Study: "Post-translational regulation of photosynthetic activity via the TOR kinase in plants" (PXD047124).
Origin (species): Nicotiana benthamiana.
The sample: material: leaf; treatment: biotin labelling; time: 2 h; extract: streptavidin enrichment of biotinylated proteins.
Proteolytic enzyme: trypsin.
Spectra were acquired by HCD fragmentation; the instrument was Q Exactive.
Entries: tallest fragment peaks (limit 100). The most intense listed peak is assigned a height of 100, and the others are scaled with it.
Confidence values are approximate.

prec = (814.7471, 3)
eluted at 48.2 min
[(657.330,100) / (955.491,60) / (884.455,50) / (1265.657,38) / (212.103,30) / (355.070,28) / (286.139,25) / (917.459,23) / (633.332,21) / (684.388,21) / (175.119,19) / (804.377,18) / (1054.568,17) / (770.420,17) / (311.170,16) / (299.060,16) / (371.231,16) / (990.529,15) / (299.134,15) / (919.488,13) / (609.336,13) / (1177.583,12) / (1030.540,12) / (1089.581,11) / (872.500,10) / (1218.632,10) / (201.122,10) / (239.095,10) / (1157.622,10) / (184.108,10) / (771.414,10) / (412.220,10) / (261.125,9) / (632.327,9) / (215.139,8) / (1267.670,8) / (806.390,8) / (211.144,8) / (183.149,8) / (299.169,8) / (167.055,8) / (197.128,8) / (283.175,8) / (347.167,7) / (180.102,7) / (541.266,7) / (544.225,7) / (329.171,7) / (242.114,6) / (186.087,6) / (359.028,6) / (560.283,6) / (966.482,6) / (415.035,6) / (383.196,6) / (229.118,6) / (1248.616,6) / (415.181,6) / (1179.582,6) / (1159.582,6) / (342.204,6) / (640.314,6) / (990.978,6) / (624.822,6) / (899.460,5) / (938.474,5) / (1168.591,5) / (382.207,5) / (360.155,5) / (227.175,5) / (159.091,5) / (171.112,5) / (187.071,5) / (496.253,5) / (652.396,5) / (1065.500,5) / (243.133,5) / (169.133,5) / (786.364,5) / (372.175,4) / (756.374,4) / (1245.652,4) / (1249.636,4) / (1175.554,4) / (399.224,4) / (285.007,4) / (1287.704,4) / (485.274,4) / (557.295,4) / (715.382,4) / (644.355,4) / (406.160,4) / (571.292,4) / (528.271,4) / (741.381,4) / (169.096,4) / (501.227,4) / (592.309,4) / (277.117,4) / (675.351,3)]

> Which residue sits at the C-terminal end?
Arginine (R).

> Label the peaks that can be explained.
{"171.11": "b_2", "175.12": "y_1", "183.15": "int. LP-CO", "184.11": "int. PN-CO", "186.09": "int. AN", "201.12": "int. DI-CO", "211.14": "int. LP", "212.10": "int. PN", "215.14": "int. IE-CO", "227.18": "int. IL", "229.12": "int. DI", "243.13": "int. IE", "261.13": "int. LM[+15.9949]", "277.12": "int. EF", "286.14": "b_3", "299.17": "int. ANL", "311.17": "int. PNV", "329.17": "y_6(2+)", "347.17": "y_3", "371.23": "a_4", "372.18": "int. IEE", "382.21": "int. PNVA", "399.22": "b_4", "406.16": "int. EEF", "415.18": "int. GDIE", "496.25": "int. PNVAN", "528.27": "b_5", "560.28": "y_5", "609.34": "int. PNVANL", "624.82": "y_12-NH3(2+)", "633.33": "y_12(2+)", "657.33": "y_6", "770.42": "y_7", "786.36": "b_7-H2O", "804.38": "b_7", "884.46": "y_8", "899.46": "b_8-H2O", "917.46": "b_8", "938.47": "y_9-NH3", "955.49": "y_9", "1030.54": "b_9", "1054.57": "y_10", "1159.58": "b_10-H2O", "1168.59": "y_11", "1177.58": "b_10", "1248.62": "y_12-NH3", "1265.66": "y_12"}

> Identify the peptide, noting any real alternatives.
{"LGDIEEFILM[+15.9949]PNVANLPNVGDR": "99%"}

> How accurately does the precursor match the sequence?
The theoretical value, m/z 814.7493, yields a relative error of -2.7 ppm.

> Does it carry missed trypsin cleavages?
There are none.

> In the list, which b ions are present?
b2, b3, b4, b5, b7, b8, b9 and b10.